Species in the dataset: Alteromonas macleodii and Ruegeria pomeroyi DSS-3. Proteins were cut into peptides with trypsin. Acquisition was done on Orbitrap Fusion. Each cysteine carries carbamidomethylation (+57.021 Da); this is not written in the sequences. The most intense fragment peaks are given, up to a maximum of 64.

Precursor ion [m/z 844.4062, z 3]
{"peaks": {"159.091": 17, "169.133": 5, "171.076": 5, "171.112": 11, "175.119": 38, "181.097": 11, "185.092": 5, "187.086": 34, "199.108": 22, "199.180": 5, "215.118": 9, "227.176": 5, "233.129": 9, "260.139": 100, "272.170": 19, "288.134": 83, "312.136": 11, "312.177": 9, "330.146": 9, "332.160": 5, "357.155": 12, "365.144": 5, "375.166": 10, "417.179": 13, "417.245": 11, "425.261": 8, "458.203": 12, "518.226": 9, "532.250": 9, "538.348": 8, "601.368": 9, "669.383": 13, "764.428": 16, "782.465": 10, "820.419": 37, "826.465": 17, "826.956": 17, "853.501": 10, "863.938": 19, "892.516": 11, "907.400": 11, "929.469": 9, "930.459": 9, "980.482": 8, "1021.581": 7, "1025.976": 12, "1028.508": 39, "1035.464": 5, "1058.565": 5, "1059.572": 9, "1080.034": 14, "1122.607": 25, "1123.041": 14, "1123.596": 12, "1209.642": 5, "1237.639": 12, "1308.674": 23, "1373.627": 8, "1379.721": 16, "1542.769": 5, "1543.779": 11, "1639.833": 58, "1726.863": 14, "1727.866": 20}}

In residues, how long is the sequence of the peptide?
It has 22 residues.

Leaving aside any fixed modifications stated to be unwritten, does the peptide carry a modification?
The answer is no.

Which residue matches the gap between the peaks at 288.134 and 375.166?
For a gap of 87.032, the match is serine (S), with residue mass 87.032.

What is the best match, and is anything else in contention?
TWSTPTMSPYAADTEKYAILER
Match probability: 0.99

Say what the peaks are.
159.091 (imm. W), 171.112 (int. TP-CO), 175.119 (y1), 181.097 (int. TP-H2O), 185.092 (int. SP), 199.108 (int. TP), 199.180 (int. IL-CO), 227.176 (int. IL), 260.139 (a2), 288.134 (b2), 312.136 (int. PTM-H2O), 330.146 (int. PTM), 332.160 (int. PYA), 357.155 (b3-H2O), 375.166 (b3), 417.179 (int. PTMS), 417.245 (y3), 458.203 (b4-H2O), 518.226 (int. PYAAD), 601.368 (y5), 764.428 (y6), 820.419 (y14++), 863.938 (y15++), 892.516 (y7), 929.469 (y16++), 1021.581 (y8), 1028.508 (y18++), 1122.607 (y9), 1237.639 (y10), 1308.674 (y11), 1379.721 (y12), 1542.769 (y13), 1639.833 (y14), 1726.863 (y15), 1727.866 (y15 isotope)